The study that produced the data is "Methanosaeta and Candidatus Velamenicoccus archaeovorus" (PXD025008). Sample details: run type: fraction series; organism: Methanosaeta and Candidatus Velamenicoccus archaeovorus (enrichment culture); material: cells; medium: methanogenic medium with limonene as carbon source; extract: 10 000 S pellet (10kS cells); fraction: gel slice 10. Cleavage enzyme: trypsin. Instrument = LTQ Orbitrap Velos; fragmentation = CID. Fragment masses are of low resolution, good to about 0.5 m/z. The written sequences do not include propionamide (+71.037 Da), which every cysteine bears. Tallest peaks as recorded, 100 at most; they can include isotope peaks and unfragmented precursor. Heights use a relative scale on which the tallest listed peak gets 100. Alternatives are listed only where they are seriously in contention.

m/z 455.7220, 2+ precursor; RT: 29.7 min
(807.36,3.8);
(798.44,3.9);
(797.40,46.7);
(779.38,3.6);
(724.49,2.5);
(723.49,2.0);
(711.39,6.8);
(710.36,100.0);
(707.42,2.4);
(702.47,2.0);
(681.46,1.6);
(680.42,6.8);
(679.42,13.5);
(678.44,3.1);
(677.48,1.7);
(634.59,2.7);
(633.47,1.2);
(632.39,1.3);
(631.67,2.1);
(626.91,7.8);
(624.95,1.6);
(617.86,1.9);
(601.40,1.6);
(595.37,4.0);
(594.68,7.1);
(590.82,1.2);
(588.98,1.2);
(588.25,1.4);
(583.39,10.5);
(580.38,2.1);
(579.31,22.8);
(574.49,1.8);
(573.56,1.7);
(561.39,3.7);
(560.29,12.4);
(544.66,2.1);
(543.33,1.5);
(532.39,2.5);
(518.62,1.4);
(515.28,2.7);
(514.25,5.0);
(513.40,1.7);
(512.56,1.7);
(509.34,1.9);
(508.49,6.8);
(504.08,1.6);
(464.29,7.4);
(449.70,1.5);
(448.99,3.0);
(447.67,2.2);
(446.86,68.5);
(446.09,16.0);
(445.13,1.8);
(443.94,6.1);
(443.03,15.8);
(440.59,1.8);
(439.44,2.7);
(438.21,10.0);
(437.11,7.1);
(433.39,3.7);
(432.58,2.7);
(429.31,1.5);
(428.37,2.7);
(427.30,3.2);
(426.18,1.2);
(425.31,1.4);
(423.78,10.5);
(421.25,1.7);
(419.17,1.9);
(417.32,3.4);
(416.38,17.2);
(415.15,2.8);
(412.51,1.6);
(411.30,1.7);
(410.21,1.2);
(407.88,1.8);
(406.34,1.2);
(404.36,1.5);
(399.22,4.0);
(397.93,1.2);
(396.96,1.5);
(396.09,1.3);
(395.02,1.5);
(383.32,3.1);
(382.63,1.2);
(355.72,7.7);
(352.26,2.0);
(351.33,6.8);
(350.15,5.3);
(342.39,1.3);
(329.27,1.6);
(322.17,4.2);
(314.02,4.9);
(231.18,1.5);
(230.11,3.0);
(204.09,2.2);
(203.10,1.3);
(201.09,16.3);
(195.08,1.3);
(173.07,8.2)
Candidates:
1. ISMDIM[Oxidation]GK (99%)
Modified residues: oxidation on M6
Chemical formula: C37H67N9O13S2
Precursor error: -0.6 ppm
Explained intensity: 54%
Bonds covered: 6 of 7
Precursor neutral mass: 909.429 Da
Fragment assignments: 204.09 is y2, 351.33 is y3, 464.29 is y4, 579.31 is y5, 710.36 is y6, 797.40 is y7, 201.09 is b2, 560.29 is b5, 707.42 is b6, 779.38 is y7-H2O, 173.07 is a2, 679.42 is a6, 446.86 is precursor-H2O++, 352.26 is y3 isotope, 580.38 is y5 isotope, 711.39 is y6 isotope, 798.44 is y7 isotope